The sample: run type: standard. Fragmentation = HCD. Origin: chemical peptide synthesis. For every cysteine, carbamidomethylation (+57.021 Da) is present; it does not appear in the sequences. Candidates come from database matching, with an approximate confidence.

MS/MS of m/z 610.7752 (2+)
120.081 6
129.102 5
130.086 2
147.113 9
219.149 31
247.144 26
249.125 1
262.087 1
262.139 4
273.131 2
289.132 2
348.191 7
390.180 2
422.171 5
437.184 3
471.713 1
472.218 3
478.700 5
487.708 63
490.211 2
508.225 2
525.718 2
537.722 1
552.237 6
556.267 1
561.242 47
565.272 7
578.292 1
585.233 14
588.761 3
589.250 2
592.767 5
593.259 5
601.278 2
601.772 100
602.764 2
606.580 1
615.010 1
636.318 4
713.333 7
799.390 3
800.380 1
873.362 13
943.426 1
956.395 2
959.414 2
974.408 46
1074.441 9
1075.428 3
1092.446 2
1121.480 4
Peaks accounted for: 147.113 [y1 +K] | 262.139 [y2 +D] | 422.171 [y3 +C] | 585.233 [y4 +Y] | 713.333 [y5 +K] | 873.362 [y6 +C] | 437.184 [y6++] | 974.408 [y7 +T] | 487.708 [y7++] | 1121.480 [y8 +F] | 561.242 [y8++] | 247.144 [b2 +VF] | 348.191 [b3 +T] | 508.225 [b4 +C] | 636.318 [b5 +K] | 959.414 [b7 +YC] | 1074.441 [b8 +D] | 537.722 [b8++] | 129.102 [y1-H2O] | 130.086 [y1-NH3] | 956.395 [y7-H2O] | 478.700 [y7-H2O++] | 552.237 [y8-H2O++] | 490.211 [b4-H2O] | 219.149 [a2] | 601.772 [p-H2O++] | 249.125 [internal-FT] | 262.087 [internal-TC] | 289.132 [internal-CK] | 390.180 [internal-TCK] | 120.081 [immonium F]
Peptide: VFTCKYCDK, 99%
Elemental formula: C53H81N13O16S2
Error: -0.6 ppm
Intensity explained: 90%
Backbone bonds with an ion: 8 of 8